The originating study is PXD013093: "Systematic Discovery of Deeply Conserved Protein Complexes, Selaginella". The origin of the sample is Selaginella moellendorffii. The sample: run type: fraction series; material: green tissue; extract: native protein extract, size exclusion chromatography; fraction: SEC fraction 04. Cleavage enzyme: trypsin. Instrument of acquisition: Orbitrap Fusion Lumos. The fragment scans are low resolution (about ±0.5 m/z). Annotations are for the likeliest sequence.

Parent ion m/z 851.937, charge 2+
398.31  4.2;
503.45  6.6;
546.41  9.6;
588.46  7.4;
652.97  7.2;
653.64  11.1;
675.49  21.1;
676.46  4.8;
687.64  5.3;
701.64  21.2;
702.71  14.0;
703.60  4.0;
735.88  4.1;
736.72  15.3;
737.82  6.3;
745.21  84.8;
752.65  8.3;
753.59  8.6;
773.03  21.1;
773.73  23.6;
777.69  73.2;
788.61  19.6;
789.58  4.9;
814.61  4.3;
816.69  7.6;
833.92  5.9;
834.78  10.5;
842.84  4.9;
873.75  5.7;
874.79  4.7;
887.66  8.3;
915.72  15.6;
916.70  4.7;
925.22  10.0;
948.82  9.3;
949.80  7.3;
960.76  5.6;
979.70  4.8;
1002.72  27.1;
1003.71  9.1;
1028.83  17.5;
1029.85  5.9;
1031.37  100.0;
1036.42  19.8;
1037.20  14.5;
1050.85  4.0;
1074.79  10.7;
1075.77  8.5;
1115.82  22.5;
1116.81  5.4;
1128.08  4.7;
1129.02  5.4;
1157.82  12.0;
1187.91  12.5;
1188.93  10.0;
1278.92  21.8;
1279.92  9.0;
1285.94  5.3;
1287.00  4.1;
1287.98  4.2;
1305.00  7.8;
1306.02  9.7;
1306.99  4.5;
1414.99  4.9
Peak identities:
| m/z | ion |
|---|---|
| 546.41 | y4 |
| 675.49 | y5 +E |
| 788.61 | y6 +I |
| 887.66 | y7 +V |
| 1002.72 | y8 +D |
| 1115.82 | y9 +L |
| 1278.92 | y10 +Y |
| 745.21 | y12(2+) +PI |
| 588.46 | b5 |
| 701.64 | b6 +L |
| 816.69 | b7 +D |
| 915.72 | b8 +V |
| 1028.83 | b9 +I |
| 1157.82 | b10 +E |
| 1285.94 | b11 +Q |
| 1414.99 | b12 +E |
| 676.46 | y5 isotope |
| 789.58 | y6 isotope |
| 916.70 | b8 isotope |
| 1003.71 | y8 isotope |
| 1029.85 | b9 isotope |
| 1116.81 | y9 isotope |
| 1279.92 | y10 isotope |
| 1287.00 | b11 isotope |
Match: VDPIYLDVIEQENR - confident, 99%
Modified residues: none
Molecular formula: C75H119N19O26
Bond coverage: 10 of 13
Stretches of unproven order: V1-D2, P3-I4, N13-R14